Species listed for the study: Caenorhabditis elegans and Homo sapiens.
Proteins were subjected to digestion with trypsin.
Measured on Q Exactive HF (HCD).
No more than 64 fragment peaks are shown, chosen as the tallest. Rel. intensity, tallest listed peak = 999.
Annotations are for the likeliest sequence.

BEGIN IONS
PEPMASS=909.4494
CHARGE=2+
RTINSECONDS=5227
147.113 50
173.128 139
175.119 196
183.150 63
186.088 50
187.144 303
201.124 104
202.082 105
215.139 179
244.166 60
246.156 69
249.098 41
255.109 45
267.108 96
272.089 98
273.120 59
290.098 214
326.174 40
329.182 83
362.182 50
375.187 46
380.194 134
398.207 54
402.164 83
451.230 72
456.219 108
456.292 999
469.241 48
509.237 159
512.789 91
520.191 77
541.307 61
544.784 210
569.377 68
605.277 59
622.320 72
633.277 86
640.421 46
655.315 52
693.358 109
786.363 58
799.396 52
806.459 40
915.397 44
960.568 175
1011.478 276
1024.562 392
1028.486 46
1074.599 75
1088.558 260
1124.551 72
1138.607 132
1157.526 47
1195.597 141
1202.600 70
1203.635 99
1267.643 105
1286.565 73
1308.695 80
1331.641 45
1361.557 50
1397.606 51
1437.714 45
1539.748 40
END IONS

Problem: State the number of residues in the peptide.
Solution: Length: 17 residues.

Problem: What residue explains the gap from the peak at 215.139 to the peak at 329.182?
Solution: It works out to 114.043, which fits asparagine (N) (residue mass 114.043).

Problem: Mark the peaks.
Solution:
m/z 175.119: y1
m/z 246.156: y2
m/z 456.292: y4
m/z 569.377: y5
m/z 1088.558: y10
m/z 544.784: y10++
m/z 1202.600: y11
m/z 1331.641: y12
m/z 215.139: b2
m/z 329.182: b3
m/z 1024.562: y10-CH4SO
m/z 1138.607: y11-CH4SO
m/z 1267.643: y12-CH4SO
m/z 398.207: b4-H2O
m/z 469.241: b5-H2O
m/z 187.144: a2
m/z 255.109: internal-NSA-H2O
m/z 273.120: internal-NSA
m/z 402.164: internal-NSAE
m/z 520.191: internal-PGM[Oxidation]M[Oxidation]A
m/z 633.277: internal-PGM[Oxidation]M[Oxidation]AI

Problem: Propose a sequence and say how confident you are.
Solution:
1) TINSAENPGM[Oxidation]M[Oxidation]AIPLAR (confidence 0.99)

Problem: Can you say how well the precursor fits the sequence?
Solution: Error +1.7 ppm vs. calculated m/z 909.4479.

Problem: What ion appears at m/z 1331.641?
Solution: The ion at m/z 1331.641 is y12, corresponding to the last 12 residues (ENPGMMAIPLAR), charge 1+.

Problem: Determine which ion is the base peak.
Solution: The peak at m/z 456.292 is assigned to y4, which represents the last 4 residues (PLAR), charge 1+.